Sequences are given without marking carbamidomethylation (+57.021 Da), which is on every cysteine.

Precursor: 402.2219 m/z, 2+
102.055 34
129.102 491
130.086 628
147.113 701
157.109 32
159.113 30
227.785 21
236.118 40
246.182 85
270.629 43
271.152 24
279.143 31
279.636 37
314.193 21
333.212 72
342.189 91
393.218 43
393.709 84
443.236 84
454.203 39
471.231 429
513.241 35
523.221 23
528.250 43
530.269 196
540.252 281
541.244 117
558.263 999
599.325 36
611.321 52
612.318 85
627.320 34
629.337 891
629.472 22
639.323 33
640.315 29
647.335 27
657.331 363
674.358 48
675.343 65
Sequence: RNAESVK
Confidence: 0.99
Molecular formula: C32H58N12O12 | Calculated monoisotopic mass: 802.4297 Da | Explained intensity: 89% | Bond coverage: 6 of 6 | Order not fixed by the main ion series: none
Fragment matches: 558.263 is b5, 629.337 is a6, 147.113 is y1, 130.086 is y1-NH3, 129.102 is y1-H2O, 471.231 is b4, 657.331 is b6, 540.252 is b5-H2O, 530.269 is a5, 342.189 is b3, 246.182 is y2, 443.236 is a4, 393.709 is precursor-NH3^2, 333.212 is y3, 270.629 is b5-H2O^2, 393.218 is precursor-H2O^2, 236.118 is b4^2, 454.203 is b4-NH3, 279.636 is b5^2, 102.055 is E immonium, 639.323 is b6-H2O, 647.335 is y6, 271.152 is b2, 314.193 is a3

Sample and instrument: The biological source of the sample is Mus musculus. Tissue powder lysed in guanidine hydrochloride, reduced, alkylated, trypsin digested, SPE desalted; nanoLC on 50 cm C18 column, Orbitrap Exploris 480, BoxCar DDA acquisition for individual samples; high-pH fractionated pooled library acquired by DDA. Recorded for this sample: strain: PWK/PhJ; material: heart. The digest was prepared with trypsin. Fragmentation was carried out by HCD, with Orbitrap Exploris 480 as the instrument.